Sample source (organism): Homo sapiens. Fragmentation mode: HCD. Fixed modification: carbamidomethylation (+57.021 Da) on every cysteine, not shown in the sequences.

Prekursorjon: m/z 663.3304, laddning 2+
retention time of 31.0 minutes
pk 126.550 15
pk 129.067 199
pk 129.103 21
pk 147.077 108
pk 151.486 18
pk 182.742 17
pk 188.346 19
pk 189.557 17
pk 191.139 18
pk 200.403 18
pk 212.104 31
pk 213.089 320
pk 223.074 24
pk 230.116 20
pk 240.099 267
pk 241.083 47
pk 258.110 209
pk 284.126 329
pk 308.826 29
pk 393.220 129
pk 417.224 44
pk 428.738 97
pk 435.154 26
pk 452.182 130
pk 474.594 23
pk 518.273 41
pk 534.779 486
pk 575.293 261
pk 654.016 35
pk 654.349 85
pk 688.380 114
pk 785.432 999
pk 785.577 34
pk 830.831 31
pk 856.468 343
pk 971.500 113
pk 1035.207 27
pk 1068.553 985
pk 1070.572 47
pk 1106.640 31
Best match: Q[+0.9840]QPDAPLGTGANR [more likely than not]; or QQ[+0.9840]PDAPLGTGANR [less likely]
These differ only in where the modification sits.
Interpreted peaks (first sequence): 129.067 (int GA); 213.089 (int PD); 230.116 (a2); 240.099 (b2-H2O); 241.083 (b2-NH3); 258.110 (b2); 284.126 (int PDA); 393.220 (y8 2+); 417.224 (y4); 428.738 (y9 2+); 452.182 (b4-H2O); 518.273 (y5); 534.779 (y11 2+); 575.293 (y6); 688.380 (y7); 785.432 (y8); 856.468 (y9); 971.500 (y10); 1068.553 (y11)